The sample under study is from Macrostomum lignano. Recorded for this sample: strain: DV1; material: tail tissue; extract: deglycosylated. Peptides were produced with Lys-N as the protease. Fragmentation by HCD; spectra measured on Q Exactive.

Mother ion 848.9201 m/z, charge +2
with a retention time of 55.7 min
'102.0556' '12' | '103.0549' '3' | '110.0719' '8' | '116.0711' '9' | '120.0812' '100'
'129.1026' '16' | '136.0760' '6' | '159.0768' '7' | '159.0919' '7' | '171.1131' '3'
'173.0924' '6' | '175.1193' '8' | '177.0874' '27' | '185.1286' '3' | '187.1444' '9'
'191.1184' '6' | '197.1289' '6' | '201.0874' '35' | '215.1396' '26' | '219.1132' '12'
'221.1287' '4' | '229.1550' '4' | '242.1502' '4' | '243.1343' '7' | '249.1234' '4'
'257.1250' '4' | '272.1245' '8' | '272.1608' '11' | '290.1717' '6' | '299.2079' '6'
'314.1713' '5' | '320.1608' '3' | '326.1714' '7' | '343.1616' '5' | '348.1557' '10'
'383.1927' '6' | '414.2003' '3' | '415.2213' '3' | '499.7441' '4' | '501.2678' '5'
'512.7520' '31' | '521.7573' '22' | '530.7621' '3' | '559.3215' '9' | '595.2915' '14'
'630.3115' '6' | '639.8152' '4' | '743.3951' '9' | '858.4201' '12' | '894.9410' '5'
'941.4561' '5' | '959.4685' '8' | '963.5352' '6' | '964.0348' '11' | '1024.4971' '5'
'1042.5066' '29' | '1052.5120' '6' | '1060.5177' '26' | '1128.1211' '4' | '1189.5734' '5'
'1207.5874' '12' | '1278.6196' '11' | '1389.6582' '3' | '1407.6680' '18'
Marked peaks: 177.09 y2 +TG | 290.17 y3 +L | 299.21 b3 +KGI | 501.27 b5 +SD | 630.31 b6 +E | 743.40 b7 +L | 858.42 b8 +D | 959.47 b9 +T | 1060.52 b10 +T | 530.76 b10++ | 1207.59 b11 +F | 1278.62 b12 +A | 639.82 b12++ | 1407.67 b13 +E | 159.08 y2-H2O | 272.16 y3-H2O | 941.46 b9-H2O | 1042.51 b10-H2O | 521.76 b10-H2O++ | 1189.57 b11-H2O | 595.29 b11-H2O++ | 1389.66 b13-H2O | 171.11 int. GI | 173.09 int. AE-CO | 187.14 int. LT-CO | 191.12 int. FA-CO | 197.13 int. LT-H2O | 201.09 int. AE | 215.14 int. LT | 219.11 int. FA | 221.13 int. TF-CO | 243.13 int. EL | 249.12 int. TF | 314.17 int. AEL | 320.16 int. TFA | 348.16 int. FAE | 415.22 int. AELT | 102.06 E immonium | 120.08 F immonium
Ranked matches: {"KGISDELDTTFAELTG": "confident"}
Chemical formula: C73H117N17O29 | Matched intensity: 74% | Cleavage: one end was not made by the enzyme | Order not shown by the fragments: K1-I3, S4-D5, T15-G16